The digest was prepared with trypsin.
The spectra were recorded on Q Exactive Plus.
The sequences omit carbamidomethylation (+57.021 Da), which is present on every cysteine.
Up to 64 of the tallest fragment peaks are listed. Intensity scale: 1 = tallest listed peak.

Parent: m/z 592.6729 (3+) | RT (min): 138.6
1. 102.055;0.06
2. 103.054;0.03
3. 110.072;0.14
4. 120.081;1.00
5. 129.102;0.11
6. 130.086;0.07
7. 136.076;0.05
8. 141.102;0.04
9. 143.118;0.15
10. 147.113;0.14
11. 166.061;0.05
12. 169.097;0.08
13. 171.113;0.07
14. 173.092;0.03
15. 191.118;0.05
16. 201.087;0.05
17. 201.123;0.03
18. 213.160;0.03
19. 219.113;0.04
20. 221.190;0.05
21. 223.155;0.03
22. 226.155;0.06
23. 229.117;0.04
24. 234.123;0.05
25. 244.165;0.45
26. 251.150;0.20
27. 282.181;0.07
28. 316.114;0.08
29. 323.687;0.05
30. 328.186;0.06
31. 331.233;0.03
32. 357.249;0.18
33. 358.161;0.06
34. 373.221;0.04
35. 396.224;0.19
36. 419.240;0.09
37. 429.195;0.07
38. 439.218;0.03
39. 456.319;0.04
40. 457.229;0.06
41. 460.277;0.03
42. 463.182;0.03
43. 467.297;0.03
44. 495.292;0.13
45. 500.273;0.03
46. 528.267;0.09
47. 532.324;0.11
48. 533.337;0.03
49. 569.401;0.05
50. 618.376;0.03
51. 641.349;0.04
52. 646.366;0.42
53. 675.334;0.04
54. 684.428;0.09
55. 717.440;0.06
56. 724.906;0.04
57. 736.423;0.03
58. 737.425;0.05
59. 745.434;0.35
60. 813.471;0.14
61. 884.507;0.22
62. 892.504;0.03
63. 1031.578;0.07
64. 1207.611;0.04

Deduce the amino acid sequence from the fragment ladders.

For precursor m/z 592.6729 and charge 3+: neutral mass 1774.997 Da.

y ladder from the C-terminus, baseline water + proton = 19.018:
y1 147.113: +128.095 = K
y2 244.165: +97.052 = P
y3 357.249: +113.084 = L/I
y4 456.319: +99.070 = V
y5 569.401: +113.082 = L/I
y6 684.428: +115.027 = D
y7 813.471: +129.043 = E
y8 884.507: +71.036 = A
y9 1031.578: +147.071 = F
Step from the last y ion to MH+: 744.43 = an open gap

b series, N-terminal residue first, counted from a proton (1.007):
b2 251.150: +250.143 = a gap consistent with H + L/I
b4 419.240: +168.090 = a gap consistent with A + P
b5 532.324: +113.084 = L/I
b6 646.366: +114.042 = N
b7 745.434: +99.068 = V
b8 892.504: +147.070 = F
b ion 1207.611: +315.107 = a gap consistent with E + W

Partial sequence: <gap 250.143><gap 168.090>LNVFAEDLVLPK. I and L are not distinguished.

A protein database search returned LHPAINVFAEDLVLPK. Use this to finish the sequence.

LH weighs 250.143, for the gap of 250.143.
PA weighs 168.090, for the gap of 168.090.
Calculated mass 1774.998 Da; observed 1774.997 Da.

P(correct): 99%
Fragment annotation:
mz,ion
102.055,Imm-E
110.072,Imm-H
120.081,Imm-F
129.102,y1-H2O
130.086,y1-NH3
141.102,int PA-CO
147.113,y1
169.097,int PA
173.092,int AE-CO
191.118,int FA-CO
201.087,int AE
201.123,int DL-CO
213.160,int LV
219.113,int FA
223.155,a2
226.155,y2-H2O
229.117,int DL
244.165,y2
251.150,b2
282.181,int PAI
316.114,int AED
323.687,b6++
328.186,int DLV
357.249,y3
358.161,int EDL
373.221,b7++
396.224,int PAIN
419.240,b4
429.195,int AEDL
456.319,y4
457.229,int EDLV
463.182,int FAED
495.292,int PAINV
532.324,b5
569.401,y5
618.376,a6
646.366,b6
684.428,y6
717.440,a7
745.434,b7
813.471,y7
884.507,y8
892.504,b8
1031.578,y9
1207.611,b11